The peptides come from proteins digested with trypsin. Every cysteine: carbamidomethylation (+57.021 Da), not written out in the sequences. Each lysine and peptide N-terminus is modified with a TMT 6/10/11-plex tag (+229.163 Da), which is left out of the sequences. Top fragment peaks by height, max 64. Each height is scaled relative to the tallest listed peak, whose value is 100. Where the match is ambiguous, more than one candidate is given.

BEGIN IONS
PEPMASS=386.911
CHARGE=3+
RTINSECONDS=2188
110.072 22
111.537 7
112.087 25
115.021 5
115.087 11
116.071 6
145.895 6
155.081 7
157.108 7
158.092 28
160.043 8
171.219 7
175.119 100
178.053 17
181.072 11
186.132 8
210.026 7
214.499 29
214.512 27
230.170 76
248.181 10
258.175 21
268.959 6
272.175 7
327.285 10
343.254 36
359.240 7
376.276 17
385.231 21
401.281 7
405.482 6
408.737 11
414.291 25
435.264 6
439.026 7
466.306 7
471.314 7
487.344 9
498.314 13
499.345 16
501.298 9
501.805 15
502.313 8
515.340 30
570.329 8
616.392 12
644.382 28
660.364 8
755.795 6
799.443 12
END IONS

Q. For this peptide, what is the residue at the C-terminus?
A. R, that is, arginine.

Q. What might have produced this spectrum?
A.
- LATELARR | 98%

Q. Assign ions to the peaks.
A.
112.087	imm(R-NH3)
157.108	y_1-H2O
158.092	y_1-NH3
175.119	y_1
230.170	cleaved tag
258.175	y_4²⁺
343.254	b_1
385.231	y_3-NH3
408.737	y_7²⁺
414.291	b_2
487.344	a_3
498.314	y_4-NH3
515.340	b_3
616.392	a_4
644.382	b_4
799.443	y_7-NH3